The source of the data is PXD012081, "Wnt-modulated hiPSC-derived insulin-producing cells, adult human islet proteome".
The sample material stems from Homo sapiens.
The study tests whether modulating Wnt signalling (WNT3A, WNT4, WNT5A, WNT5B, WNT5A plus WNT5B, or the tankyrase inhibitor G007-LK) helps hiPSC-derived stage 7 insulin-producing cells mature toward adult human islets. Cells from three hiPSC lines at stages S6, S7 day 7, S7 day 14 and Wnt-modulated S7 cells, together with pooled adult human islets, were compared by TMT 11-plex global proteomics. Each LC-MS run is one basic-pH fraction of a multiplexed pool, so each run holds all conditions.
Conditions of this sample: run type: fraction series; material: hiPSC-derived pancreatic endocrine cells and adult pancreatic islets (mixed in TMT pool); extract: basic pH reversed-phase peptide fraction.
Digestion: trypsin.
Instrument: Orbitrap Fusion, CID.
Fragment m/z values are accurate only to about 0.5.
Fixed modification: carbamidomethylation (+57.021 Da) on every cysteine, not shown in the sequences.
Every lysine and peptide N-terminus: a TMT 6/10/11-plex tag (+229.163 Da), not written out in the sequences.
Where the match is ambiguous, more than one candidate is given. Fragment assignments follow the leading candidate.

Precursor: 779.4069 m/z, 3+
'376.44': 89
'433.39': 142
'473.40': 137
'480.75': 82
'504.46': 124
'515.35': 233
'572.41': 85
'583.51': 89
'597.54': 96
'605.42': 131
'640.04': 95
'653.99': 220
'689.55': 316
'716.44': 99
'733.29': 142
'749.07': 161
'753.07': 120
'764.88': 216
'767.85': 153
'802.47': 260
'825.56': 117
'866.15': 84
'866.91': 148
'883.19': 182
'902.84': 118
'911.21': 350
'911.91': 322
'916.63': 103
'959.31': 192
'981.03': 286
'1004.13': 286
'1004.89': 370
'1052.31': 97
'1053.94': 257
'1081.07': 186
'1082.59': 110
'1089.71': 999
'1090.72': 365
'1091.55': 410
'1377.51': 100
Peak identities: none made
Potential peptides: not identified